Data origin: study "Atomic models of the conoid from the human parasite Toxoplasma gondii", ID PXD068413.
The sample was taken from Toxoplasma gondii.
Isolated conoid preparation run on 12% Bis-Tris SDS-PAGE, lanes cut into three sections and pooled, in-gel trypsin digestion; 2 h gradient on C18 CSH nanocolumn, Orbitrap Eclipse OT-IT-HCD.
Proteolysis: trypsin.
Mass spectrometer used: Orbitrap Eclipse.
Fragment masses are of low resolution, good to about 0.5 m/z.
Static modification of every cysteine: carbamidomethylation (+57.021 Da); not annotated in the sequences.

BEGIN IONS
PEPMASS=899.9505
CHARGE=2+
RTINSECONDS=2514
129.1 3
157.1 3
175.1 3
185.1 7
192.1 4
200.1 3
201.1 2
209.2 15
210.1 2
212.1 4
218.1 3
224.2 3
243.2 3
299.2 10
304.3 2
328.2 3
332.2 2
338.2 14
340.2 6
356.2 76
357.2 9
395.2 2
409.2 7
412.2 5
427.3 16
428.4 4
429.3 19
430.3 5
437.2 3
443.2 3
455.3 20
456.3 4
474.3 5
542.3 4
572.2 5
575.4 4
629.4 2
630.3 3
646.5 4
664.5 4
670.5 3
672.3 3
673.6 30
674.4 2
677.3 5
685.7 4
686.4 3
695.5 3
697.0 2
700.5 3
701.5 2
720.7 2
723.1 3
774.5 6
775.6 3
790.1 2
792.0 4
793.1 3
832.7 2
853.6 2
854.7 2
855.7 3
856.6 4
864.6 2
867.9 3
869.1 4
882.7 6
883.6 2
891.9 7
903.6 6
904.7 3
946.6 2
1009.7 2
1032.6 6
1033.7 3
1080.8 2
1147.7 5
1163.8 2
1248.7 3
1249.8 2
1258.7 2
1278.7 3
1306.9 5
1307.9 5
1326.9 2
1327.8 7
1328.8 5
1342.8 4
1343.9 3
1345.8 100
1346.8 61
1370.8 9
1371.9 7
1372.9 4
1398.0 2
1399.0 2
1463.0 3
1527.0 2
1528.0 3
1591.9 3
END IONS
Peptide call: AHEAYM(+15.99)ARPLTLPNQA
Assignment confidence: good
Elemental formula: C78H123N23O24S; Theoretical neutral mass: 1797.8832 Da; Explained intensity: 15%; Cleavages seen: 9 of 15; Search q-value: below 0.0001; Protein match: Transmembrane protein (TGME49_210420, S8GI79); Protein positions: 327-342; Observed mass: 1797.886 Da
Identified fragments: 200.1 is y2-H2O, 209.2 is b2, 332.2 is y3, 338.2 is b3, 409.2 is b4, 412.2 is y4-NH3, 429.3 is y4, 430.3 is y4 M+1, 542.3 is y5, 572.2 is b5, 853.6 is y8, 946.6 is b8, 1009.7 is y9, 1370.8 is b12, 1371.9 is b12 M+1